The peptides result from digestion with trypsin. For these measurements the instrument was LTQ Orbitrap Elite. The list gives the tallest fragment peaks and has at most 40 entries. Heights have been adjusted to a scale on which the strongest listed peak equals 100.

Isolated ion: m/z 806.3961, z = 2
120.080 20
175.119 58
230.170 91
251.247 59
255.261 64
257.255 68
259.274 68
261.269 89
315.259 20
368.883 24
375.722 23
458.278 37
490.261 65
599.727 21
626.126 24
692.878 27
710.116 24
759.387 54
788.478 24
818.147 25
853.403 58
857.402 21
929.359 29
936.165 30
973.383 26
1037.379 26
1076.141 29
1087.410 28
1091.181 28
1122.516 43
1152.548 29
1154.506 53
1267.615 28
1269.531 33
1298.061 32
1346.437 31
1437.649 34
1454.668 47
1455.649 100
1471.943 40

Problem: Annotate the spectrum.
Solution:
175.119,y1
490.261,y4
853.403,y7
1154.506,y9
1269.531,y10
458.278,b2
759.387,b4
1122.516,b7
1437.649,b10
315.259,a1
120.080,immonium F
230.170,cleaved tag

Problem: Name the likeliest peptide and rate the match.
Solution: (+229.16)-IDWDTFDSIDR (0.99)

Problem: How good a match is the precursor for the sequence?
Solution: By calculation the m/z is 806.3962, which means an error of -0.2 ppm.

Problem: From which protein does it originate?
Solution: Uncharacterized protein (MGAL_10B052719, A0A8B6DFE7), residues 340 to 350.

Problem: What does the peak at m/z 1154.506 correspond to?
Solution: Peak at m/z 1154.506, assigned y9: the last 9 residues (WDTFDSIDR), charge 1+.